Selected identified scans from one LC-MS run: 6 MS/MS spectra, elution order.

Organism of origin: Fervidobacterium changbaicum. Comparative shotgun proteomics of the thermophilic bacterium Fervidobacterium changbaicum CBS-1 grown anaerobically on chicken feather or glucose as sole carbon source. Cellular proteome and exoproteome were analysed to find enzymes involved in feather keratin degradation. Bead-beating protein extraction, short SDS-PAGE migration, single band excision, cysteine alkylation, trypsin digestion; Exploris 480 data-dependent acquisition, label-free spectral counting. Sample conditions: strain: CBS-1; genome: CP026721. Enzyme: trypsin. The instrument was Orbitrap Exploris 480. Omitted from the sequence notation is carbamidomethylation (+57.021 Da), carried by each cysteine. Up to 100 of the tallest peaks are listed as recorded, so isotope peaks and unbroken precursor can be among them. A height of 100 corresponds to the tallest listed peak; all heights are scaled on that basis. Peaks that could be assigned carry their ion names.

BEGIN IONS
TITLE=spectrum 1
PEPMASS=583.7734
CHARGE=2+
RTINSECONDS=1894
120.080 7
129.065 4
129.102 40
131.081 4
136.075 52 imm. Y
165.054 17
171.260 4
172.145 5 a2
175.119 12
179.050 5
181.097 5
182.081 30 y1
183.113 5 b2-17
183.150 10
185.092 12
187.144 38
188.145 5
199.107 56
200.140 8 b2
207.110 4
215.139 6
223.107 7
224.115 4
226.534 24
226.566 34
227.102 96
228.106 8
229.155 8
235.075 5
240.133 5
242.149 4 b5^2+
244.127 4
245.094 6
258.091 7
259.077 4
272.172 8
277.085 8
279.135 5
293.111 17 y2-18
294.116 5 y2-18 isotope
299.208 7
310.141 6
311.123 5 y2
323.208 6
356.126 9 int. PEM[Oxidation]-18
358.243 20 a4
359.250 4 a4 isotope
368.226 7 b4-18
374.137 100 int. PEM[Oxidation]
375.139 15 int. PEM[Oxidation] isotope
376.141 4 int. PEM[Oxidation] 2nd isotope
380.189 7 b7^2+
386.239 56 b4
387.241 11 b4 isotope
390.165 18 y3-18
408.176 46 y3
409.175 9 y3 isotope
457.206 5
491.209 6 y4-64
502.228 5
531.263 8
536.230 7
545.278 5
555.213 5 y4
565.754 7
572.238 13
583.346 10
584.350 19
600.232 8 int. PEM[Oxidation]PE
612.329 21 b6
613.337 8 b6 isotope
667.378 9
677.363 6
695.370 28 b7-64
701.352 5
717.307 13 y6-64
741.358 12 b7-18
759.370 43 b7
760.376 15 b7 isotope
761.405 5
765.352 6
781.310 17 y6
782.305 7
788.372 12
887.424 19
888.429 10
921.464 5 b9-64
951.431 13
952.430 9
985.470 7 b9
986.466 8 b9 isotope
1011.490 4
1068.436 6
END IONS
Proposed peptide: KASVPEM[Oxidation]PEY (almost certain, 99%)
Precursor mass error: -0.2 ppm
Taxon: Fervidobacterium changbaicum
Order not shown by the fragments: K1-A2, S3-V4

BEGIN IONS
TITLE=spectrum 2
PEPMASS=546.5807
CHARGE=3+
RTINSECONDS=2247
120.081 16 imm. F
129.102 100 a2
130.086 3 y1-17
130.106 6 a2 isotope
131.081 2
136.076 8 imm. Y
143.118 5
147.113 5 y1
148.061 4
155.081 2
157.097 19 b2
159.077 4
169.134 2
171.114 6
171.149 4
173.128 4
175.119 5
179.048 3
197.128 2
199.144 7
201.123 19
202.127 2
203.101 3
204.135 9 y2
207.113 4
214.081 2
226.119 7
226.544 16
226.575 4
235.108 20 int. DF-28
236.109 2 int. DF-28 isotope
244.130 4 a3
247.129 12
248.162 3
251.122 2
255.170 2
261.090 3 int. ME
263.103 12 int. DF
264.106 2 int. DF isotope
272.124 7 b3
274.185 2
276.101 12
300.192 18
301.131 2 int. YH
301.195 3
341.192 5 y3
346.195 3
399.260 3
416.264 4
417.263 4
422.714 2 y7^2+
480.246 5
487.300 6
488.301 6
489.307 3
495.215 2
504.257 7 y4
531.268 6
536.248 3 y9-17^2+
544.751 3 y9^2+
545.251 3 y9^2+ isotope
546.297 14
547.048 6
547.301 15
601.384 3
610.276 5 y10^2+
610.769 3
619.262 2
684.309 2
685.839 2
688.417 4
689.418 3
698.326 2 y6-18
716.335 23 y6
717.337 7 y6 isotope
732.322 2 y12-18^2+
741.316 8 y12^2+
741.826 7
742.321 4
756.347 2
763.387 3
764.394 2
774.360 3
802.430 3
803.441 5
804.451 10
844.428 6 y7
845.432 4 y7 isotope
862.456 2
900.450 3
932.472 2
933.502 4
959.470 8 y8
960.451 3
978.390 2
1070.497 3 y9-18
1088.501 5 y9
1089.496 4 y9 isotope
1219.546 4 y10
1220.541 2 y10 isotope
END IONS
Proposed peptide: GVDFMEDKPDYHGK (almost certain, 99%)
Precursor mass error: +0.7 ppm
Taxon: Fervidobacterium changbaicum
Order not shown by the fragments: G1-V2, P9-D10

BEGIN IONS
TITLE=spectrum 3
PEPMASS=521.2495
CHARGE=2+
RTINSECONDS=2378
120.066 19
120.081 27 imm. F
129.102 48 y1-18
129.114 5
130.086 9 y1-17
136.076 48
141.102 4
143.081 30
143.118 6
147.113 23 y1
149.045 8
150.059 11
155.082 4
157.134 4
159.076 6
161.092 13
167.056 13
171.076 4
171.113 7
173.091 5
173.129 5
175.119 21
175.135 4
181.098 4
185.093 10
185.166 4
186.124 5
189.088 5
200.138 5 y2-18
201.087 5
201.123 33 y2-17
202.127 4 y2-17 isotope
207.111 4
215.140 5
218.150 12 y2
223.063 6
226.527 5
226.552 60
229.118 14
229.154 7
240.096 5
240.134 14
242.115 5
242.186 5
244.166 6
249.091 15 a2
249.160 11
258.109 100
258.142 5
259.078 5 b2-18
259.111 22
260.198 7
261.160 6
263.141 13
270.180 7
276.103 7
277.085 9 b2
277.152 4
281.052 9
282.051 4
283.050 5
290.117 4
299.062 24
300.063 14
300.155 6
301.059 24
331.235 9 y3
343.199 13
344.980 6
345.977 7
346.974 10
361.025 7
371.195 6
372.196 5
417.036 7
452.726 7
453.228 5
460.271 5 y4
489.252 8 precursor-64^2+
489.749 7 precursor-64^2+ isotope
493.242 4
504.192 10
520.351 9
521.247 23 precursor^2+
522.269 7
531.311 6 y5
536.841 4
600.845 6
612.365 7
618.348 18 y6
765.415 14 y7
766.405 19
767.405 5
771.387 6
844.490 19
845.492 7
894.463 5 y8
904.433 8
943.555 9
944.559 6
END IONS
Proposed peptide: M[Oxidation]EFSAELAK (almost certain, 99%)
Precursor mass error: -0.4 ppm
Taxon: Fervidobacterium changbaicum
Order not shown by the fragments: none

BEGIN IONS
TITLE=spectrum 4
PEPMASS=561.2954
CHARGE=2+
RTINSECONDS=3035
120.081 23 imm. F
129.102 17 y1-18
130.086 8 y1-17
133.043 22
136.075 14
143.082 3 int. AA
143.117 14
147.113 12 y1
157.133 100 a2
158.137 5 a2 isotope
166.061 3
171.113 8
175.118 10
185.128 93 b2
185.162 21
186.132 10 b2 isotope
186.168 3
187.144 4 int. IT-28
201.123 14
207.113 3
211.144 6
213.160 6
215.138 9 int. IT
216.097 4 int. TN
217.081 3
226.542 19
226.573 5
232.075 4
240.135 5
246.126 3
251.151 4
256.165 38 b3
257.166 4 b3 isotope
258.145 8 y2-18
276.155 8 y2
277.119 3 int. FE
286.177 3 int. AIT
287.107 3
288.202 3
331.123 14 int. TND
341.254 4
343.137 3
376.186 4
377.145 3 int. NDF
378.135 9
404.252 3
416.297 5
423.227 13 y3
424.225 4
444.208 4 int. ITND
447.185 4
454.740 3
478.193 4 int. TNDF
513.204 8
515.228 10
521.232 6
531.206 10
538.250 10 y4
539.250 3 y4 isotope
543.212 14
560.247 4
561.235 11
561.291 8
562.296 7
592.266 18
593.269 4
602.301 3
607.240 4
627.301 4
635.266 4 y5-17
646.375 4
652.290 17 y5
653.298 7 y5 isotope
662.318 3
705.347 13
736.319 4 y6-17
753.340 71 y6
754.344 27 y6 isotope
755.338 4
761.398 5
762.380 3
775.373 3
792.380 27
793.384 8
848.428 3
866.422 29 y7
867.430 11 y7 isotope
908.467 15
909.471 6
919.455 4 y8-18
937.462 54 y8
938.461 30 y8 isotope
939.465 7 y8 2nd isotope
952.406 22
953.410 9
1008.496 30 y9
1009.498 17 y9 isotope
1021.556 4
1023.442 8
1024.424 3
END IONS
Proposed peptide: LAAITNDFEK (almost certain, 99%)
Precursor mass error: -0.2 ppm
Taxon: Fervidobacterium changbaicum
Order not shown by the fragments: none

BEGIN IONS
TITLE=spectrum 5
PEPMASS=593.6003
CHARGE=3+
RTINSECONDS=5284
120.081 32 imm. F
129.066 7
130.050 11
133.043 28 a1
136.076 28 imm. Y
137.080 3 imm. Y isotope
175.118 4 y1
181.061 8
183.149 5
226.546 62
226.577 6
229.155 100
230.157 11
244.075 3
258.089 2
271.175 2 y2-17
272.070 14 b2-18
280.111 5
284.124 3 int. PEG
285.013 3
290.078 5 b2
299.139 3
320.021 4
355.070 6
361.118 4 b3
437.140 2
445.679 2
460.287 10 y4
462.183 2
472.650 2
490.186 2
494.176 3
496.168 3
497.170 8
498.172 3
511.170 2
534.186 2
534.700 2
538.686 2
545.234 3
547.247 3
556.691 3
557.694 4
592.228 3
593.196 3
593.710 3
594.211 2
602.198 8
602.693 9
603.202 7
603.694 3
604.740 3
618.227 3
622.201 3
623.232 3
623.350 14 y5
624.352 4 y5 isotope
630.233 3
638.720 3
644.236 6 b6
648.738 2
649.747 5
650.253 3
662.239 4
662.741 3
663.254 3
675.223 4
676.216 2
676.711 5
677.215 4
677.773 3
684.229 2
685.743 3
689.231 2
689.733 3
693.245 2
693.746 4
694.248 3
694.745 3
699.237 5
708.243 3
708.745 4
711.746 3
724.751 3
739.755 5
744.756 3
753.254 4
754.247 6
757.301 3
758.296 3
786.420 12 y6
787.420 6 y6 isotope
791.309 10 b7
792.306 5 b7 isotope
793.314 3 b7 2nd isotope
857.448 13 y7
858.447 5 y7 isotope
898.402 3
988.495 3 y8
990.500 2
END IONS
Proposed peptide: CEAPEGFMAYYTALR (almost certain, 99%)
Precursor mass error: -0.7 ppm
Taxon: Fervidobacterium changbaicum
Order not shown by the fragments: C1-E2, P4-G6, T12-L14

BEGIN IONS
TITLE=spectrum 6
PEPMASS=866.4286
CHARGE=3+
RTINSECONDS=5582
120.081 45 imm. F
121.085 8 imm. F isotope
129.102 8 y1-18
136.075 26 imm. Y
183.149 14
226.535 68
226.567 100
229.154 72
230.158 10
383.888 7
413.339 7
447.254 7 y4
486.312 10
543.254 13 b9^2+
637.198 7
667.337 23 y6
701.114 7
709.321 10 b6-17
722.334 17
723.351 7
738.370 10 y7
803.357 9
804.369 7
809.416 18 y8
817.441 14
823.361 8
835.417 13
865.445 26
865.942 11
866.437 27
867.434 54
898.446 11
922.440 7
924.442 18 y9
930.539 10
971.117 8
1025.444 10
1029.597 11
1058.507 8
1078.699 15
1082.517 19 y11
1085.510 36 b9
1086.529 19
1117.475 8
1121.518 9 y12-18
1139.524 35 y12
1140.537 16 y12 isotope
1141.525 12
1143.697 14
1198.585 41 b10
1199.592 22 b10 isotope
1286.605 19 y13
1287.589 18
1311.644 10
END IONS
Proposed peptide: YSIPHQMEVLIFGGTDAAGYQATK (highly likely, 90%)
Precursor mass error: +0.3 ppm
Taxon: Fervidobacterium changbaicum
Order not shown by the fragments: Y1-V9, G14-T15, G19-Y20, Q21-K24